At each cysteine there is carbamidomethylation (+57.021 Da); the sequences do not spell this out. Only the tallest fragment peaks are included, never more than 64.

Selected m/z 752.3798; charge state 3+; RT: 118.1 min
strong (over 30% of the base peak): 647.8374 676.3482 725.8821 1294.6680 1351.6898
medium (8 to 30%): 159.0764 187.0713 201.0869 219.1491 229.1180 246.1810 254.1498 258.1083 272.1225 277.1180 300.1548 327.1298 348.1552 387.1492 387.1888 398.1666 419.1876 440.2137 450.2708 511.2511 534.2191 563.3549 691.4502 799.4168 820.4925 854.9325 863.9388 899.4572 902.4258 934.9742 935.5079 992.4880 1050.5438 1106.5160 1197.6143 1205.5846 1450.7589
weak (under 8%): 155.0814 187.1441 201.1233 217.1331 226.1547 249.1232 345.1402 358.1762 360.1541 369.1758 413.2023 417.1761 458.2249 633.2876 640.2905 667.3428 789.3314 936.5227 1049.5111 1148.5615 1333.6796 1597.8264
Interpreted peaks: int GP 155.0814, b2 159.0764, int DA 187.0713, int AE 201.0869, int ID-28 201.1233, int ID 229.1180, y2 246.1810, int EF-28 249.1232, b3-18 254.1498, int DAA 258.1083, int AAE 272.1225, int EF 277.1180, int IDA 300.1548, int AEF 348.1552, int PFD 360.1541, b4-18 369.1758, int DAAE 387.1492, b4 387.1888, int GPFD 417.1761, b5-18 440.2137, y4 450.2708, b5 458.2249, b6-18 511.2511, y5 563.3549, b7-18 640.2905, y11(2+) 647.8374, y12-18(2+) 667.3428, y12(2+) 676.3482, y6 691.4502, y13(2+) 725.8821, y14(2+) 799.4168, y7 820.4925, y15-18(2+) 854.9325, y15(2+) 863.9388, y16(2+) 899.4572, y17(2+) 934.9742, y18(2+) 992.4880, y9 1050.5438, y10 1197.6143, b12 1205.5846, y11 1294.6680, y12-18 1333.6796, y12 1351.6898, y13 1450.7589, y14 1597.8264
Rank 1: GTIDAAEFVGPFDDEKLGFVK
Match probability: 99%
Competing matches: -
Modifications: none | Bonds covered: 16 of 20 | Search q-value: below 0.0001 | Stretches of unproven order: G1-T2, G18-F19, V20-K21

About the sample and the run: The protease here was trypsin. MS instrument: Q Exactive.